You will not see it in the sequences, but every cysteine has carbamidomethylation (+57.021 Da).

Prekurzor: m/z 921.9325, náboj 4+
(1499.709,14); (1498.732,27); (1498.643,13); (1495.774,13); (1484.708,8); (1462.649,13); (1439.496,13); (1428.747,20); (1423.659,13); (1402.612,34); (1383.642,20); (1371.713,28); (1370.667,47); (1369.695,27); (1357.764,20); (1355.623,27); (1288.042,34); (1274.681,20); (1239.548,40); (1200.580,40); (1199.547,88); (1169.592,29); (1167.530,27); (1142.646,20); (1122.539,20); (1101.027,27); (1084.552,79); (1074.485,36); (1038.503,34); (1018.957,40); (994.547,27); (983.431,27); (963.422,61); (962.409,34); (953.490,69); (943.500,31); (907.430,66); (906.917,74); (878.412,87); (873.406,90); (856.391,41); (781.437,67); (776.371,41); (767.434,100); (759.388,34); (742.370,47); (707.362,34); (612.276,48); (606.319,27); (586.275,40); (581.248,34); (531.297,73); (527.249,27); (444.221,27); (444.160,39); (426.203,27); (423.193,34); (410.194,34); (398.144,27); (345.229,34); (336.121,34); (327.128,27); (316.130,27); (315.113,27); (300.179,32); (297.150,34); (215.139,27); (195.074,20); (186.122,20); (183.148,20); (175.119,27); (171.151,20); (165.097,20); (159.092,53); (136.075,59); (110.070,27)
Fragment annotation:
* 110.070 = H immonium
* 159.092 = W immonium
* 175.119 = y1
* 315.113 = internal GPC
* 345.229 = y3
* 426.203 = b5-NH3
* 531.297 = y4
* 612.276 = internal PAQWE
* 742.370 = b8
* 781.437 = y6
* 856.391 = b9-NH3
* 873.406 = b9
* 878.412 = y15 2+
* 906.917 = y16 2+
* 953.490 = y8
* 1018.957 = y18-NH3 2+
* 1084.552 = y9
* 1101.027 = y19 2+
* 1199.547 = y10
* 1355.623 = b13
* 1369.695 = y12
* 1484.708 = b14
* 1498.732 = y13
Match: IGGTNAEVMPAQWEFQIGPCEGIDMGDHLWVAR (prob. 90%)
Monoisotopic mass: 3683.6959 Da | Precursor error: +1.3 ppm | Share of listed intensity explained: 41% | Bond coverage: 15 of 32 | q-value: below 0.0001 | Measured neutral mass: 3683.701 Da | Stretches of unproven order: I1-V8, P10-W13, F15-I17, P19-C20, G22-I23, G26-D27, H28-L29, V31-A32

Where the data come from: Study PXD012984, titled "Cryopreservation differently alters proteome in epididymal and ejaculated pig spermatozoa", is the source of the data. The sample analysed here came from Sus scrofa domesticus. Experimental condition: material: spermatozoa. Peptides were produced with trypsin as the protease. These spectra were measured on TripleTOF 5600.